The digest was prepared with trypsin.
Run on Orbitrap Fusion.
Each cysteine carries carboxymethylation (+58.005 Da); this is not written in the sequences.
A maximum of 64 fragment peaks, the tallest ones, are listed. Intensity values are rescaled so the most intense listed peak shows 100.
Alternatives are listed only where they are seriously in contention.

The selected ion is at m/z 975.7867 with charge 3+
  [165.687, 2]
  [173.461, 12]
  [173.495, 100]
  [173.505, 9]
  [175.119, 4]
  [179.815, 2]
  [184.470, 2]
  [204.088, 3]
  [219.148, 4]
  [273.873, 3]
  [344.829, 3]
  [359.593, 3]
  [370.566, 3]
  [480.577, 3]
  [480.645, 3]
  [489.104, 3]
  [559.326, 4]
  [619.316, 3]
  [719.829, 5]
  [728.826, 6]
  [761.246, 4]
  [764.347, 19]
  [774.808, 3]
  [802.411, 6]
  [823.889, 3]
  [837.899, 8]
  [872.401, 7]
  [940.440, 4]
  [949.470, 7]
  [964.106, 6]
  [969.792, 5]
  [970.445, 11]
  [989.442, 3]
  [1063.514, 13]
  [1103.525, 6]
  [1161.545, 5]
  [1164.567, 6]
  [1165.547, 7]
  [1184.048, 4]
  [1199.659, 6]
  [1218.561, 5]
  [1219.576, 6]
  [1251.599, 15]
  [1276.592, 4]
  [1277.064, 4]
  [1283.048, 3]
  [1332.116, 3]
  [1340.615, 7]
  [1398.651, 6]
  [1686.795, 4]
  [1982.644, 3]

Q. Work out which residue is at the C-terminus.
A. Arginine, i.e. R.

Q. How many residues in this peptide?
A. Length: 25 residues.

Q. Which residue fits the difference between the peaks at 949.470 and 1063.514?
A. The spacing of 114.044 matches asparagine (N), whose residue mass is 114.043.

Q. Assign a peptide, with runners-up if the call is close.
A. FVQDAHELYHSEAFSTNFQDLEAAR 0.99

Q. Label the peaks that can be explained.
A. 764.347: b13++, 1251.599: y11, 1063.514: y9, 872.401: b15-H2O++, 1340.615: b23++, 949.470: y8, 1164.567: y10, 1398.651: y12, 1103.525: b9, 802.411: y7, 728.826: b12++, 969.792: precursor-H2O+++, 719.829: b12-H2O++, 1218.561: y21++, 219.148: a2, 175.119: y1, 940.440: b8, 559.326: y5